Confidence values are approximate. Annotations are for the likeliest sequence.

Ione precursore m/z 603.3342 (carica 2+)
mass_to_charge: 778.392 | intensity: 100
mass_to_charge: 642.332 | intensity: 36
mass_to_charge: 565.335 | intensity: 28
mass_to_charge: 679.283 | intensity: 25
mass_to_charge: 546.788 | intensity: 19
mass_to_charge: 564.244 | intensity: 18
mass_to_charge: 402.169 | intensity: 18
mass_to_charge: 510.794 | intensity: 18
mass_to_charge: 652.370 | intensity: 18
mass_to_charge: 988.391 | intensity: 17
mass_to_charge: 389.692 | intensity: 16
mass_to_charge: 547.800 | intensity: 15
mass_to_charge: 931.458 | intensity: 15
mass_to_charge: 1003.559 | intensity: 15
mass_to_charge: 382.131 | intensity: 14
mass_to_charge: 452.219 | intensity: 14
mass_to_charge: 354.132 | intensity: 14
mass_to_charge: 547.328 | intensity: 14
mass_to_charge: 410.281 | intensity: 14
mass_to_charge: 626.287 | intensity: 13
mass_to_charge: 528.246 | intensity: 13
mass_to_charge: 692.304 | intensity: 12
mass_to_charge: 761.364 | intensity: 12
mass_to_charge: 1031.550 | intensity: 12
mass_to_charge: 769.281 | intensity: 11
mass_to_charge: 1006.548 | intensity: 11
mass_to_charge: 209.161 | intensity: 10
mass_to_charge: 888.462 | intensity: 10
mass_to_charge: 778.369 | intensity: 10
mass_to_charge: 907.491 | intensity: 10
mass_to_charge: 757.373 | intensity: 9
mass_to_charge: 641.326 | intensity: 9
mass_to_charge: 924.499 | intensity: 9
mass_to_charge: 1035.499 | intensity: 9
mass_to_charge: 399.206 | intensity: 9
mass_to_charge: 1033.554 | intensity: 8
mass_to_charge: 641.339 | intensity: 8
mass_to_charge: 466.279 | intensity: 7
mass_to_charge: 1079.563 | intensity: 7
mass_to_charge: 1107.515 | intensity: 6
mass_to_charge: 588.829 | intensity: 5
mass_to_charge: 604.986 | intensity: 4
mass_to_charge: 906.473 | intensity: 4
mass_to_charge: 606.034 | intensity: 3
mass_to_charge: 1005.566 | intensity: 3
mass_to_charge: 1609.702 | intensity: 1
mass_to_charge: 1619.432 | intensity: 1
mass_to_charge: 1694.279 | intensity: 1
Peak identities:
- 399.206: y3 +SHR
- 528.246: y4 +E
- 641.339: y5 +L
- 778.392: y6 +H
- 389.692: y6++
- 906.473: y7 +K
- 1005.566: y8 +V
- 546.788: y9++ +S
- 565.335: b5
- 1031.550: b9
- 761.364: y6-NH3
- 888.462: y7-H2O
- 410.281: b4-H2O
- 547.328: b5-H2O
- 1003.559: a9
Assignment: LSVKHLESHR
Confidence in the match: 0.99
Competing matches: n/a
Mods: none | Mass error: -11.4 ppm | Explained intensity: 42% | Bonds covered: 8 of 9 | Observed mass: 1204.654 Da | Order not fixed by the main ion series: S8-H9

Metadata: Sample conditions: organism: Macaca fascicularis; material: sperm. The enzyme used for digestion was trypsin. Spectrometer: timsTOF Pro.